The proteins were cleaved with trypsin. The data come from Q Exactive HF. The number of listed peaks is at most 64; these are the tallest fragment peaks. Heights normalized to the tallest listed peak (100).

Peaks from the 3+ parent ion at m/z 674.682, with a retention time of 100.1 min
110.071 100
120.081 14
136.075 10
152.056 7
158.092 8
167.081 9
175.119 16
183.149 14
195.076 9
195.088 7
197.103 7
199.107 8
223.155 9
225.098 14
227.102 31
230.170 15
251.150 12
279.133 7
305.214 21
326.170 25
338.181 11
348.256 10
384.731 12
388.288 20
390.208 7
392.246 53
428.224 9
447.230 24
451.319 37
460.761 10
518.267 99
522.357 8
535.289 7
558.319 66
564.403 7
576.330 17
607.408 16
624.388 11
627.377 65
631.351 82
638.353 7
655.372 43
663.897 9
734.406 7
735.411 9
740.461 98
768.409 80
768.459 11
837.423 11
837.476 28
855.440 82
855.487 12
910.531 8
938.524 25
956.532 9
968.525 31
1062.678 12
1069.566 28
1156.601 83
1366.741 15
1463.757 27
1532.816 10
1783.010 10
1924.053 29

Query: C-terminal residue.
Arginine, i.e. R.

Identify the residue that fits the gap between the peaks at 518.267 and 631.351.
That is a gap of 113.084, so it matches leucine or isoleucine (L/I) (residue mass 113.084).

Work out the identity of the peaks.
y1 +R	175.12
y4 +SAG	390.21
y5 +G	447.23
y6 +A	518.27
y7 +L	631.35
y8 +H	768.41
y9 +S	855.44
y9++	428.22
y10 +L	968.53
y11 +T	1069.57
y11++	535.29
y12 +S	1156.60
y14 +PI	1366.74
b1 +(+304.21)-S	392.25
y1-NH3	158.09
y9-H2O	837.42
y16-H3PO4	1532.82
b3-H3PO4	558.32
b4-H3PO4	655.37
b5-H3PO4	768.46
b6-H3PO4	855.49
b7-H3PO4	956.53
int(SH-CO)	197.10
int(HL-CO)	223.16
int(SH)	225.10
int(HL)	251.15
int(LSH)	338.18
immonium H	110.07
cleaved tag	305.21

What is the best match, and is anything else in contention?
(+304.21)-SPS(+79.97)PISTLSHLAGSAGR, secure

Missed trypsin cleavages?
Missed sites: 0.